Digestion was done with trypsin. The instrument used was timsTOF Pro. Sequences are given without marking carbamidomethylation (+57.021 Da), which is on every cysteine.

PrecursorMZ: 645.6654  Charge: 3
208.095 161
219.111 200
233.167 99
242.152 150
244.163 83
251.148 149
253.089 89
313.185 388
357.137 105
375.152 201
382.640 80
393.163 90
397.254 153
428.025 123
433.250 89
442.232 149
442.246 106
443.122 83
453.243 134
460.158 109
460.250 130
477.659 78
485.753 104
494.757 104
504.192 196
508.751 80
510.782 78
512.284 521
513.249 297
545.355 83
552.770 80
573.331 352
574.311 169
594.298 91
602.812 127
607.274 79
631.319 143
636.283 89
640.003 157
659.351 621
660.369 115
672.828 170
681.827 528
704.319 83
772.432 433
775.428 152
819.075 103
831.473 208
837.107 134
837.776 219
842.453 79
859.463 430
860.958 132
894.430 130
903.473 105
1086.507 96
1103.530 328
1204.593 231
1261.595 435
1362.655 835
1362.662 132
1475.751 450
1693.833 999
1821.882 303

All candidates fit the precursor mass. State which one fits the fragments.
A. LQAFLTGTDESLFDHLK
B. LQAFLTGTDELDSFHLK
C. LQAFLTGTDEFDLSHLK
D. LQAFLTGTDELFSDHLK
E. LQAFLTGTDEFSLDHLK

(A)
Matched b and y fragment ions: 19 for A, 16 for B, 16 for C, 17 for D and 17 for E.

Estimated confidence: 0.99
Marked peaks:
y15+	1693.833
y12+	1362.655
y5+	659.351
y12++	681.827
y4+	512.284
y13+	1475.751
y11+	1261.595
y6+	772.432
y7+	859.463
b3+	313.185
b5+	573.331
y9+	1103.530
y16+	1821.882
y10+	1204.593
int TGTD	375.152
int AF	219.111
y12-H2O++	672.828
precursor-NH3+++	640.003
y3+	397.254
b2+	242.152
int HL	251.148
y11++	631.319
b4+	460.250
b4-H2O+	442.246
y8-H2O++	485.753
y8++	494.757
y9-NH3+	1086.507
int DH	253.089
y7-NH3+	842.453